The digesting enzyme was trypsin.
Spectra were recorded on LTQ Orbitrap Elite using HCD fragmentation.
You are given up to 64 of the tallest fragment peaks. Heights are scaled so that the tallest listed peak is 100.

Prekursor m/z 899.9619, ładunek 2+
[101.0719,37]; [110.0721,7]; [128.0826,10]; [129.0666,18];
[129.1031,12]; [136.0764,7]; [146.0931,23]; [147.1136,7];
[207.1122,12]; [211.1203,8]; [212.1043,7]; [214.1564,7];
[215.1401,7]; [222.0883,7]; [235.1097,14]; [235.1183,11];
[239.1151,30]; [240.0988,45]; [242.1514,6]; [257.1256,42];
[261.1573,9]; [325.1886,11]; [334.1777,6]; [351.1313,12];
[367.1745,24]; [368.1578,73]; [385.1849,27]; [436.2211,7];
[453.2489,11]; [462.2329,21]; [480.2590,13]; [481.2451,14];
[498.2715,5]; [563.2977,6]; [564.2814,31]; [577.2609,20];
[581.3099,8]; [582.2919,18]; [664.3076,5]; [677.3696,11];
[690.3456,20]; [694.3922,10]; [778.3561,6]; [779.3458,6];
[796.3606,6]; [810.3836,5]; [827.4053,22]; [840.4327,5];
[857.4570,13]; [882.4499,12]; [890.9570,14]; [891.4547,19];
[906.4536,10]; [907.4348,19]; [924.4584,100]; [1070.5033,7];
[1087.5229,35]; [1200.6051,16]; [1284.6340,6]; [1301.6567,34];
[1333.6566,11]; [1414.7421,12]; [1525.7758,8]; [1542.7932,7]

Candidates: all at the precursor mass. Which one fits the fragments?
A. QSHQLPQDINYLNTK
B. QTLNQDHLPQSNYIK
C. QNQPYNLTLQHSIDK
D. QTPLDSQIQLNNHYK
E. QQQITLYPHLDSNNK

QQQITLYPHLDSNNK, candidate E. Tally of matched b and y ions: 1 for A, 1 for B, 2 for C, 1 for D and 15 for E.

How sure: high
Peak identities: 147.1136 = y1, 261.1573 = y2, 462.2329 = y4, 577.2609 = y5, 690.3456 = y6, 827.4053 = y7, 924.4584 = y8, 1087.5229 = y9, 1200.6051 = y10, 1301.6567 = y11, 1414.7421 = y12, 1542.7932 = y13, 257.1256 = b2, 385.1849 = b3, 498.2715 = b4, 129.1031 = y1-H2O, 810.3836 = y7-NH3, 906.4536 = y8-H2O, 907.4348 = y8-NH3, 1070.5033 = y9-NH3, 1284.6340 = y11-NH3, 1525.7758 = y13-NH3, 239.1151 = b2-H2O, 240.0988 = b2-NH3, 367.1745 = b3-H2O, 368.1578 = b3-NH3, 480.2590 = b4-H2O, 481.2451 = b4-NH3, 581.3099 = b5-H2O, 582.2919 = b5-NH3, 694.3922 = b6-H2O, 857.4570 = b7-H2O, 101.0719 = a1, 890.9570 = p-H2O²⁺, 891.4547 = p-NH3²⁺, 214.1564 = int. QI-CO, 215.1401 = int. IT, 235.1183 = int. PH, 242.1514 = int. QI, 664.3076 = int. PHLDSN, 110.0721 = imm. H, 136.0764 = imm. Y